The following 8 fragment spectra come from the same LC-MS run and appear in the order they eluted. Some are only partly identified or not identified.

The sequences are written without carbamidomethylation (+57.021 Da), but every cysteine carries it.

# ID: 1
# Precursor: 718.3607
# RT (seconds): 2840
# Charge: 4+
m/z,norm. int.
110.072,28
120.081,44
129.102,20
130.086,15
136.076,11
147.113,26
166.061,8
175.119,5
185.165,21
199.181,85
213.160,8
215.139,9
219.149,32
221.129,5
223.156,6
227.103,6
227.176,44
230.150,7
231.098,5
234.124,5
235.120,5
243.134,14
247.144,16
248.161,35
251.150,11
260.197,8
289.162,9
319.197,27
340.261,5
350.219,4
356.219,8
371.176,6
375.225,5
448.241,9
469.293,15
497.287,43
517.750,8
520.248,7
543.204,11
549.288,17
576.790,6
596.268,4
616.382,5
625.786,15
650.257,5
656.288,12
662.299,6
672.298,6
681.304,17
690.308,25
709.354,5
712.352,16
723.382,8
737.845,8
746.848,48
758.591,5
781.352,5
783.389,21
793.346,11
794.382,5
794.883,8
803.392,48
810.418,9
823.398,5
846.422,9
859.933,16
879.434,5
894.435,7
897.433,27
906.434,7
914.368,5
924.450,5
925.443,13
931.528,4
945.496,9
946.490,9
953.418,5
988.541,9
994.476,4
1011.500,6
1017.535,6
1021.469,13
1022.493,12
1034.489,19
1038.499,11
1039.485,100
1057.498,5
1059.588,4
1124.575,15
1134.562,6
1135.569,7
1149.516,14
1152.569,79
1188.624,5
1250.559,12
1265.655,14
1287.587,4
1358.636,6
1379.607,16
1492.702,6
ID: FVIHPESN[+0.9840]NLIIIETDHNAYTEATK 75%; or FVIHPESNN[+0.9840]LIIIETDHNAYTEATK 25%
Fragment annotation for the leading candidate: 1039.485 [b_9] | 199.181 [LI-CO internal] | 1152.569 [b_10] | 803.392 [y_14++] | 746.848 [y_13++] | 227.176 [LI internal] | 120.081 [immonium F] | 497.287 [b_4] | 248.161 [y_2] | 219.149 [a_2] | 110.072 [immonium H] | 319.197 [y_3] | 897.433 [y_8] | 147.113 [y_1] | 690.308 [y_12++] | 185.165 [VI-CO internal] | 783.389 [y_7] | 129.102 [y_1-H2O] | 1034.489 [y_9] | 681.304 [y_12-H2O++] | 549.288 [y_5] | 247.144 [b_2] | 1379.607 [y_12] | 712.352 [y_6] | 859.933 [y_15++] | 625.786 [y_11++] | 469.293 [a_4] | 1124.575 [a_10] | 130.086 [y_1-NH3] | 1265.655 [b_11] | 243.134 [IE internal] | 1149.516 [y_10] | 1021.469 [b_9-H2O] | 925.443 [b_8] | 1250.559 [y_11] | 1022.493 [y_18-NH3++] | 656.288 [PESN[+0.9840]NL internal] | 136.076 [immonium Y] | 543.204 [PESN[+0.9840]N internal] | 251.150 [IH internal] | 448.241 [y_4] | 215.139 [IE-CO internal] | 810.418 [b_7] | 517.750 [y_9++] | 213.160 [VI internal] | 356.219 [IIE internal] | 737.845 [y_13-H2O++] | 723.382 [b_6] | 794.883 [y_14-NH3++] | 1135.569 [b_10-H2O isotope] | 520.248 [b_9++] | 230.150 [y_2-H2O] | 223.156 [IH-CO internal] | 1134.562 [b_10-H2O] | 227.103 [PE internal] | 1492.702 [y_13] | 576.790 [b_10++] | 235.120 [HP internal] | 794.382 [y_14-H2O++] | 340.261 [LII internal] | 231.098 [ET internal] | 350.219 [VIH internal]

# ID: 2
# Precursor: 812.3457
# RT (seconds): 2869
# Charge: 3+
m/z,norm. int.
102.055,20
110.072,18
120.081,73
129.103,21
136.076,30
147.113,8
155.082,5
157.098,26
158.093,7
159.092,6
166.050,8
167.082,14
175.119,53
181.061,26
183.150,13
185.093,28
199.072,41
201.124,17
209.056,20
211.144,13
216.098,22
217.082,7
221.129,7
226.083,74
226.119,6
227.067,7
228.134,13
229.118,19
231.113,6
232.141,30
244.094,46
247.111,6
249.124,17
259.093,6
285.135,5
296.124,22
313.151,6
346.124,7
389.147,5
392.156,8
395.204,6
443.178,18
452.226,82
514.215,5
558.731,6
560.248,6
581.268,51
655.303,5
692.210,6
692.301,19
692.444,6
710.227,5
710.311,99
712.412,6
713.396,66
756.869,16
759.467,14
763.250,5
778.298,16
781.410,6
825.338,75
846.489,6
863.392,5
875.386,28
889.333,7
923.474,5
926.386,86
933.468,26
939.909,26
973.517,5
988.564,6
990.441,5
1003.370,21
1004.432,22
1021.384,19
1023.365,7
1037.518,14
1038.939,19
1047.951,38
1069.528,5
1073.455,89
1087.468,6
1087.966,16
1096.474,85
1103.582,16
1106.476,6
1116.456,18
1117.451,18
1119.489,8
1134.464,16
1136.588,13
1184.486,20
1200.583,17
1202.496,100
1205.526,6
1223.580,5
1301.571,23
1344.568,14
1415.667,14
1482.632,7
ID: none found

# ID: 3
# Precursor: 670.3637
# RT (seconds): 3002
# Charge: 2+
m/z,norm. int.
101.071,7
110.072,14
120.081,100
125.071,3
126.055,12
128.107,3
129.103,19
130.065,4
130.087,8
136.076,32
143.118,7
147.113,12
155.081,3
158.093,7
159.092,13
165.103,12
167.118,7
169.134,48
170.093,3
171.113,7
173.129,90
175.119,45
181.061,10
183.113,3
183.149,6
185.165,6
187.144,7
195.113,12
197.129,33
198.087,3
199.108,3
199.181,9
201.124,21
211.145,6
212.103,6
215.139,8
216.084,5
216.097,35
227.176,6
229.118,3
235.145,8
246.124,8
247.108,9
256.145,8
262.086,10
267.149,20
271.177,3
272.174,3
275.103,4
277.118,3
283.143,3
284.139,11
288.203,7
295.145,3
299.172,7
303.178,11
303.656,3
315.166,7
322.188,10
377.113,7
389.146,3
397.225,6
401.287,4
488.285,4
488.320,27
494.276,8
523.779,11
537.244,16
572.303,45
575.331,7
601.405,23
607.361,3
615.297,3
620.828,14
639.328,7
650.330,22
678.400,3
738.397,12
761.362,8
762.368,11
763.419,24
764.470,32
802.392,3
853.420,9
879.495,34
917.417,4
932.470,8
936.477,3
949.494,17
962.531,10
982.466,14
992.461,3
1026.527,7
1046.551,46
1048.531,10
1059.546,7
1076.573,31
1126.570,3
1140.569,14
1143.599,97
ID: VPPPWLIAM[+31.9898]QR 90%
Monoisotopic mass: 1338.7118 Da; Stretches of unproven order: A8-M9
Fragment annotation: 1143.599 [y_9] | 169.134 [a_2] | 1046.551 [y_8] | 175.119 [y_1] | 572.303 [y_9++] | 197.129 [b_2] | 763.419 [y_6] | 650.330 [y_5] | 949.494 [y_7] | 537.244 [y_4] | 620.828 [y_10++] | 159.092 [immonium W] | 523.779 [y_8++] | 303.178 [y_2] | 494.276 [PPWL internal] | 932.470 [y_7-NH3] | 101.071 [immonium Q] | 158.093 [y_1-NH3] | 397.225 [PWL internal] | 1126.570 [y_9-NH3] | 607.361 [PPWLI internal] | 678.400 [PPWLIA internal]

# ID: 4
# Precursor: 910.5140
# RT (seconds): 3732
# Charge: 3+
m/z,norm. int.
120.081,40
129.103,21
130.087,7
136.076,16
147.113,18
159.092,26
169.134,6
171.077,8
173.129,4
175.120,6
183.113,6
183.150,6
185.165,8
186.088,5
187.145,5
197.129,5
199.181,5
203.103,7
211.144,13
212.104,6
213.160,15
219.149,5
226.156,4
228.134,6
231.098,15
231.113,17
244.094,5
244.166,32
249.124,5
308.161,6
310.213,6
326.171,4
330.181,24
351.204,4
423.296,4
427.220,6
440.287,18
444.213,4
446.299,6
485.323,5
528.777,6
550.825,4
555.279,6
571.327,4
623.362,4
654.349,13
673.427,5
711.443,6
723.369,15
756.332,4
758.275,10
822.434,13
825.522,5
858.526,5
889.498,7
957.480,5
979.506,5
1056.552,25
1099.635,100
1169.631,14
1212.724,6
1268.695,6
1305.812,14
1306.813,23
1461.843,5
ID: TEWKLNGQVLVFTLPLTDQVSVIK at M+1 90%
Monoisotopic mass: 2727.5211 Da; Stretches of unproven order: T1-E2, W3-Q8, F12-T13, P15-L16, T17-D18, Q19-V20, S21-I23
Fragment annotation: 1099.635 [y_10] | 120.081 [immonium F] | 159.092 [immonium W] | 1056.552 [b_9] | 129.103 [y_1-H2O] | 147.113 [y_1] | 440.287 [QVLV internal] | 231.113 [FT-H2O internal] | 213.160 [VL internal] | 231.098 [b_2] | 1169.631 [b_10] | 211.144 [LP internal] | 654.349 [PLTDQV internal] | 185.165 [VL-CO internal] | 889.498 [y_8] | 130.087 [y_1-NH3] | 203.103 [a_2] | 555.279 [PLTDQ internal] | 446.299 [y_4] | 528.777 [b_9++] | 228.134 [LN internal] | 1268.695 [b_11] | 183.150 [LP-CO internal] | 1212.724 [y_11] | 427.220 [PLTD internal] | 244.094 [DQ internal] | 673.427 [y_6] | 957.480 [b_8] | 249.124 [FT internal] | 186.088 [GQ internal] | 444.213 [TDQV internal]

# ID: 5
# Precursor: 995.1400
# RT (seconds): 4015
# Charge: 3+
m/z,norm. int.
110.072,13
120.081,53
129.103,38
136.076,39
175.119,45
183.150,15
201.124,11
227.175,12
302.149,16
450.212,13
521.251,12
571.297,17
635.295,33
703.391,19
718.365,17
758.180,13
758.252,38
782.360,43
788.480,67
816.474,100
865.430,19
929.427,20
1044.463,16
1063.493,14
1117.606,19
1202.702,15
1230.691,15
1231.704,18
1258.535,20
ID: RLYVGNIPFGITEESMMDFFNAQM[+15.9949]R at M+1 90%
Monoisotopic mass: 2981.3874 Da; Stretches of unproven order: R1-N6, P8-G10, T12-M17, Q23-M24
Fragment annotation: 816.474 [b_7] | 788.480 [a_7] | 120.081 [immonium F] | 175.119 [y_1] | 782.360 [y_6] | 136.076 [immonium Y] | 635.295 [y_5] | 929.427 [y_7] | 703.391 [b_6] | 865.430 [y_7-CH4SO] | 1117.606 [b_10] | 1231.704 [b_11 isotope] | 718.365 [y_6-CH4SO] | 571.297 [y_5-CH4SO] | 1044.463 [y_8] | 302.149 [PFG internal] | 1230.691 [b_11] | 1202.702 [a_11] | 450.212 [y_3] | 521.251 [y_4]

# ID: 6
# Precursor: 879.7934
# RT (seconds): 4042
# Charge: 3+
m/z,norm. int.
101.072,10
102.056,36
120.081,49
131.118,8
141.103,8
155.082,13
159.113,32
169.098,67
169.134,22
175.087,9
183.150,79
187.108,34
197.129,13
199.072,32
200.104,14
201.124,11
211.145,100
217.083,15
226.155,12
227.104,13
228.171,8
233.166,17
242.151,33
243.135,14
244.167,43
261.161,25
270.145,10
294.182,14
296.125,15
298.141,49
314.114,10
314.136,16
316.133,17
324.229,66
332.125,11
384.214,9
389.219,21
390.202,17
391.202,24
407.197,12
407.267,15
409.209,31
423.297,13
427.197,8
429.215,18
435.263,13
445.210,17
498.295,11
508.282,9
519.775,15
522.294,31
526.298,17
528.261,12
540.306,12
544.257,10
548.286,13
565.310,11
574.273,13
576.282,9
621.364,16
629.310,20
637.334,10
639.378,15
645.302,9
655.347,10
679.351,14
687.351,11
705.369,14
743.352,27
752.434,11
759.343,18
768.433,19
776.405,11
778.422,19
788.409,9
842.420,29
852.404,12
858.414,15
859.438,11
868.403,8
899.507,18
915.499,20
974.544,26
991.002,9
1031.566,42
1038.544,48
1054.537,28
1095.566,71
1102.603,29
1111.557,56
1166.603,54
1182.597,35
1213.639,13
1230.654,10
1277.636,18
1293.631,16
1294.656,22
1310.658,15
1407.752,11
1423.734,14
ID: VSEPLLW[+15.9949]ELFLQAGPVVNTHM[+15.9949]PK 70%; or none of these 30%
Fragment annotation: 1095.566 [y_10] | 169.098 [b_2-H2O] | 324.229 [PLL internal] | 1166.603 [y_11] | 120.081 [immonium F] | 298.141 [b_3-H2O] | 1038.544 [y_9] | 244.167 [y_2] | 1031.566 [y_10-CH4SO] | 102.056 [immonium E] | 187.108 [b_2] | 159.113 [a_2] | 842.420 [y_7] | 1102.603 [y_11-CH4SO] | 743.352 [y_6] | 974.544 [y_9-CH4SO] | 391.202 [y_3] | 1294.656 [y_12] | 389.219 [FLQ internal] | 629.310 [y_5] | 778.422 [y_7-CH4SO] | 768.433 [PLLW[+15.9949]EL internal] | 1277.636 [y_12-NH3] | 445.210 [LW[+15.9949]E internal] | 390.202 [ELF internal] | 314.136 [SEP internal] | 621.364 [b_6-H2O] | 296.125 [SEP-H2O internal] | 639.378 [b_6] | 519.775 [y_9++] | 679.351 [y_6-CH4SO] | 548.286 [y_10++] | 226.155 [y_2-H2O] | 528.261 [y_4] | 1407.752 [y_13] | 565.310 [y_5-CH4SO] | 1230.654 [b_10] | 101.072 [immonium Q] | 655.347 [PLLW[+15.9949]E internal] | 508.282 [b_5-H2O] | 991.002 [y_17-H2O++] | 427.197 [LW[+15.9949]E-H2O internal]

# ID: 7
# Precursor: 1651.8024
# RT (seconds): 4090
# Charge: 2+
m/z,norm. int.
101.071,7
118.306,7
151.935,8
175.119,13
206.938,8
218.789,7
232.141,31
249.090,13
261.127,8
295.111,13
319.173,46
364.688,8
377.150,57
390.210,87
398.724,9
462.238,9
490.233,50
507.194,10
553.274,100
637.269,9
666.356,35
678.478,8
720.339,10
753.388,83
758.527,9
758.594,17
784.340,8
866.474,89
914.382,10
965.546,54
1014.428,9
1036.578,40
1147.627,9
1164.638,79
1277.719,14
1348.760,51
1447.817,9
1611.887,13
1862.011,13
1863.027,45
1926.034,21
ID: MTQIMFETFSCPAMYVSIQAVLSLYASGR at M+1 90%
Monoisotopic mass: 3300.5691 Da; Stretches of unproven order: M1-C11, P12-S17
Fragment annotation: 553.274 [y_5] | 866.474 [y_8] | 390.210 [y_4] | 753.388 [y_7] | 1164.638 [y_11] | 965.546 [y_9] | 319.173 [y_3] | 1036.578 [y_10] | 666.356 [y_6] | 232.141 [y_2] | 1926.034 [y_18] | 1277.719 [y_12] | 175.119 [y_1] | 295.111 [MY internal] | 101.071 [immonium Q]

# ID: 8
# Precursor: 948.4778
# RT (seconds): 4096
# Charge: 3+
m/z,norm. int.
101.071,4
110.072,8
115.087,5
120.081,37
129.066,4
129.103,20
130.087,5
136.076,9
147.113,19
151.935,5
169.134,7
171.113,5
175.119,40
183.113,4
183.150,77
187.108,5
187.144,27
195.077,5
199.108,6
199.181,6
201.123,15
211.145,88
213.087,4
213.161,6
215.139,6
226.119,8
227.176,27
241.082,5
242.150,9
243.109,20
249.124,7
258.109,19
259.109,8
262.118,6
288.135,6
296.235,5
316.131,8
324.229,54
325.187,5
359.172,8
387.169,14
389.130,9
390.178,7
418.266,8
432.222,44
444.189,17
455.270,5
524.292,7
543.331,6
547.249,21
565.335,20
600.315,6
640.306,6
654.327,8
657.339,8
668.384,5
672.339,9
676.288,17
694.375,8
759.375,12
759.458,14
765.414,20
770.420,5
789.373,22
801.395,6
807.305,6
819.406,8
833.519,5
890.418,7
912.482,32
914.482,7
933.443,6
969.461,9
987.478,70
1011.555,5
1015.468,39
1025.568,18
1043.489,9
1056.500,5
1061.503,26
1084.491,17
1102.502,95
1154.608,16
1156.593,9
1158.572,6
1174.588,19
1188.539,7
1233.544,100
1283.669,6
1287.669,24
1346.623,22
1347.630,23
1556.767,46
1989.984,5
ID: EFGAGPLFNQILPLLMS[+27.9949]PTLEDQER 90%
Monoisotopic mass: 2842.4211 Da; Stretches of unproven order: E1-L7, P13-L14, Q23-E24
Fragment annotation: 1233.544 [y_10] | 1102.502 [y_9] | 211.145 [PL internal] | 183.150 [PL-CO internal] | 987.478 [y_8] | 324.229 [ILP internal] | 1556.767 [y_13] | 432.222 [y_3] | 175.119 [y_1] | 120.081 [immonium F] | 227.176 [IL internal] | 187.144 [TL-CO internal] | 1061.503 [b_10] | 1287.669 [b_12] | 1347.630 [y_11 isotope] | 1346.623 [y_11] | 789.373 [y_6] | 547.249 [y_4] | 243.109 [NQ internal] | 1174.588 [b_11] | 258.109 [QE internal] | 1084.491 [y_9-H2O] | 676.288 [y_5] | 444.189 [b_5-H2O] | 387.169 [b_4-H2O] | 1043.489 [b_10-H2O] | 672.339 [b_7] | 969.461 [y_8-H2O] | 1156.593 [b_11-H2O] | 242.150 [QI internal] | 819.406 [b_8] | 654.327 [b_7-H2O] | 316.131 [b_3-H2O] | 226.119 [AGP internal] | 259.109 [b_2-H2O] | 249.124 [a_2] | 890.418 [y_7] | 390.178 [FNQ internal] | 933.443 [b_9] | 199.181 [IL-CO internal] | 215.139 [TL internal] | 801.395 [b_8-H2O] | 262.118 [FN internal] | 199.108 [PT internal] | 600.315 [PLFNQ internal] | 195.077 [S[+27.9949]P-H2O internal] | 455.270 [PLLM internal] | 171.113 [PT-CO internal] | 101.071 [immonium Q] | 213.087 [S[+27.9949]P internal] | 129.066 [GA internal]

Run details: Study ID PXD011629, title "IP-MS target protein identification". Sample details: material: SDS-PAGE gel band of immunoprecipitate; treatment: immunoprecipitation with monoclonal antibody; extract: antibody pull-down, in-gel digest. Proteolysis was carried out with trypsin. Fragmentation = HCD.